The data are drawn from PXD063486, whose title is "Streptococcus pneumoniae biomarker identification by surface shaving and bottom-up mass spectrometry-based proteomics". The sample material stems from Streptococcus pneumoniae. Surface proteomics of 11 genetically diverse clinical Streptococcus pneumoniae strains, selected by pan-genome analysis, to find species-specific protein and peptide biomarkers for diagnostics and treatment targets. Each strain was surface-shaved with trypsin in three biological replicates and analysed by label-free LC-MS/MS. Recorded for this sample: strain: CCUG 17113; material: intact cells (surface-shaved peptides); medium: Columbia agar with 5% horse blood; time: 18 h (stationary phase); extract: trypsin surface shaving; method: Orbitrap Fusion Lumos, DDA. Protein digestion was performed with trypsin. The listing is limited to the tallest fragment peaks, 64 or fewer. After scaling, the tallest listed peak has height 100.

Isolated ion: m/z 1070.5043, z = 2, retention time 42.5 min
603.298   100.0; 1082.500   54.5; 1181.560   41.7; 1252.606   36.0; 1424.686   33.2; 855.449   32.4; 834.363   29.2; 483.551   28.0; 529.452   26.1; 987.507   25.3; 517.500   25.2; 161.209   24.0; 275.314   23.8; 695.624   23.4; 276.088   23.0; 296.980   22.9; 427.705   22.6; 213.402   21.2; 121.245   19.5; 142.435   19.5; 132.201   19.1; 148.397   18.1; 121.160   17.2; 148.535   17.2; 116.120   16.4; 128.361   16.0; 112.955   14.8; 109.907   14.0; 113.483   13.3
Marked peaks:
y_5	603.298
y_9	1082.500
y_10	1181.560
y_11	1252.606
y_13	1424.686
Match: EVASSNGATAAVSTYQPEETK, probability 0.90
PTMs: none | Chemical formula: C89H142N24O37 | Precursor error: -1.3 ppm | Intensity explained: 34% | Backbone bonds with an ion: 5 of 20 | Observed mass: 2138.994 Da | Order taken from the database: E1-A8, T9-A10, S13-Q16, P17-K21